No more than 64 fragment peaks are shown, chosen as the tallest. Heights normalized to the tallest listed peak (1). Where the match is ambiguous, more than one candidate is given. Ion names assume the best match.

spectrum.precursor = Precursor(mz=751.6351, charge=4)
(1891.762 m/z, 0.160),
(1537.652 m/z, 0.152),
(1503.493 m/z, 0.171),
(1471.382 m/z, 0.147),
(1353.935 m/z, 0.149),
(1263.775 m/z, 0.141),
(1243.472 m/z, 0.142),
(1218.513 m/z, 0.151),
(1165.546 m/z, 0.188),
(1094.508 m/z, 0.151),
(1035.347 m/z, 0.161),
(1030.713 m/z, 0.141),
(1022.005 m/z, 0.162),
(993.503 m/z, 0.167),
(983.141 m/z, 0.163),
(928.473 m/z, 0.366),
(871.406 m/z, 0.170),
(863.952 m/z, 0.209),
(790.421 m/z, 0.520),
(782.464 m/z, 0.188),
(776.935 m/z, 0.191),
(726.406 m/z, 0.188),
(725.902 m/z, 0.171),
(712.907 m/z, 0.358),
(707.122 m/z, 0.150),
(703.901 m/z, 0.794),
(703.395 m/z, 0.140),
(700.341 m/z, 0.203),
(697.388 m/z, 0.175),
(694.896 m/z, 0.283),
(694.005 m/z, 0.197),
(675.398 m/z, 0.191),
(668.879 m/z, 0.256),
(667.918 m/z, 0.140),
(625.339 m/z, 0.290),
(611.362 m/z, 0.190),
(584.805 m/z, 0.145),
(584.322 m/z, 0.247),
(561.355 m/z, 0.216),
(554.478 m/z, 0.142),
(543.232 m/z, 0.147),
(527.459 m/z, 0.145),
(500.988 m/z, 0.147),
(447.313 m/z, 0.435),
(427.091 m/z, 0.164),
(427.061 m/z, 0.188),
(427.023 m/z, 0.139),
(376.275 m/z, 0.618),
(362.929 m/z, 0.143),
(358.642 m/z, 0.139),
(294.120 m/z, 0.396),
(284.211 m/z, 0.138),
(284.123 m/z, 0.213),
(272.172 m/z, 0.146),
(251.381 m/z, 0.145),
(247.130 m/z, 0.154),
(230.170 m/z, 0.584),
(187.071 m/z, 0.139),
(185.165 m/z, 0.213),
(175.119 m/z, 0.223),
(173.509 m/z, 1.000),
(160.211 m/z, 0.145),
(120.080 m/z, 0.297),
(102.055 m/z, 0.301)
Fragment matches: y1 (376.275) | cleaved tag (230.170) | b10++ (790.421) | y2 (447.313) | b12++ (928.473) | Imm-E (102.055) | Imm-F (120.080) | b7++ (668.879) | y3 (561.355) | b11++ (863.952) | y4 (675.398) | b6++ (611.362) | b9++ isotope (726.406) | b8++ (697.388) | b9++ (725.902)
Interpretation: (+229.16)-KFEK(+229.16)TEDGGEFEEGASENNAK(+229.16)
Reliability: 70%
Other contenders: K(+229.16)FEK(+229.16)TEDGGEFEEGASENNAK(+229.16) [30%]
Too few site-determining ions to place the modification firmly.
Protein match: 17S U2 SnRNP complex component HTATSF1 (HTATSF1, O43719)
Taxon: Homo sapiens
Precursor neutral mass: 3002.511 Da

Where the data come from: The sample was obtained from Homo sapiens. Sample details: material: pituitary tumour tissue; clinical group: non-functioning pituitary tumour; extract: TiO2 phosphopeptide enrichment; tmt channels: non-invasive/non-recurrent (126), invasive (127, 129), recurrent (130); fraction: bRPLC fraction 3. The peptides come from proteins digested with trypsin. Instrument: LTQ Orbitrap (fragmentation by HCD).